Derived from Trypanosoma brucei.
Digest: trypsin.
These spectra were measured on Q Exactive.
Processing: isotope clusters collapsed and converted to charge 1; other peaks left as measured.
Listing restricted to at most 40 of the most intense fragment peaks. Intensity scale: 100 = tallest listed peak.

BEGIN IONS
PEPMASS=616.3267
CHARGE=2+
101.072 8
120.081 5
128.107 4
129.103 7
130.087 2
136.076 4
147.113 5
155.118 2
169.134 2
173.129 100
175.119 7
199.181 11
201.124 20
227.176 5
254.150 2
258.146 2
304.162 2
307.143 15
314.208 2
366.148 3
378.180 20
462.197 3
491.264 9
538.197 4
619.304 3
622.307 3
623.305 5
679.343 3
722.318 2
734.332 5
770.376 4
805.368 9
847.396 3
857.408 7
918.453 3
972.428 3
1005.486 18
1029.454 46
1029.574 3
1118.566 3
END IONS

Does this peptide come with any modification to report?
Modifications to report: none.

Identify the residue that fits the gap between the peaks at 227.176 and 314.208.
Here the gap is 87.032, a match for serine (S) with its residue mass of 87.032.

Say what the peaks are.
175.119  y1 +R
619.304  y5
734.332  y6 +D
805.368  y7 +A
918.453  y8 +L
1005.486  y9 +S
1118.566  y10 +L
227.176  b2 +IL
314.208  b3 +S
199.181  a2

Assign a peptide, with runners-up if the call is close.
ILSLADETVDR, probability 90%

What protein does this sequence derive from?
Uncharacterized protein (Tb08.29H22.780, Q57VZ5), residues 521 to 531.